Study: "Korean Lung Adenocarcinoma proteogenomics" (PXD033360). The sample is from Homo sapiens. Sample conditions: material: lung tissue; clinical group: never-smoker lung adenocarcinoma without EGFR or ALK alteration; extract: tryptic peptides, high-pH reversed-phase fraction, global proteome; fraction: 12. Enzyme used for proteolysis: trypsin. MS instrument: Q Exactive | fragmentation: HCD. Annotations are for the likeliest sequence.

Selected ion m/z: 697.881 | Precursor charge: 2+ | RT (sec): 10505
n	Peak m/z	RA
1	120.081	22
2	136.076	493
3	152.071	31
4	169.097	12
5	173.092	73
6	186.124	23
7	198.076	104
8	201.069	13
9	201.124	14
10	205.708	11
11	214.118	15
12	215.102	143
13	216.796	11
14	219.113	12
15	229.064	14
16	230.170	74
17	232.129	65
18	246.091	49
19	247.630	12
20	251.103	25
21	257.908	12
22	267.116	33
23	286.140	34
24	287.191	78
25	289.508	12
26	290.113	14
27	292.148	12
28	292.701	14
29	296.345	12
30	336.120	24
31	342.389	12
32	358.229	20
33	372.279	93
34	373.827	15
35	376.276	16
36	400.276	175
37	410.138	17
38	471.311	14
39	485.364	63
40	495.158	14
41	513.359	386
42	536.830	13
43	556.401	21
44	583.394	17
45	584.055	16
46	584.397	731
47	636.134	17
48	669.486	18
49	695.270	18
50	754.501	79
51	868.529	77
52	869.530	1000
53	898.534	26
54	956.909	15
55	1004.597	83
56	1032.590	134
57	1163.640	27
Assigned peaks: imm. Y = 136.076, y2-H2O = 214.118, y2-NH3 = 215.102, whole tag = 230.170, y2 = 232.129, int(MN) = 246.091, int(LGD) = 286.140, b1 = 287.191, int(GDY) = 336.120, a2 = 372.279, b2 = 400.276, int(DYM) = 410.138, a3 = 485.364, b3 = 513.359, a4 = 556.401, b4 = 584.397, b6 = 754.501, b7 = 869.530, a8 = 1004.597, b8 = 1032.590, b9 = 1163.640
Interpretation: (tmt)-GLLALGDYMNV
Est. probability: 99%
Modified residues: a TMT 6/10/11-plex tag on the N-terminus | Theoretical neutral mass: 1393.7478 Da | Share of listed intensity explained: 83% | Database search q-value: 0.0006 | Protein's organism: Homo sapiens | Precursor neutral mass: 1393.747 Da | Stretches of unproven order: L5-G6, N10-V11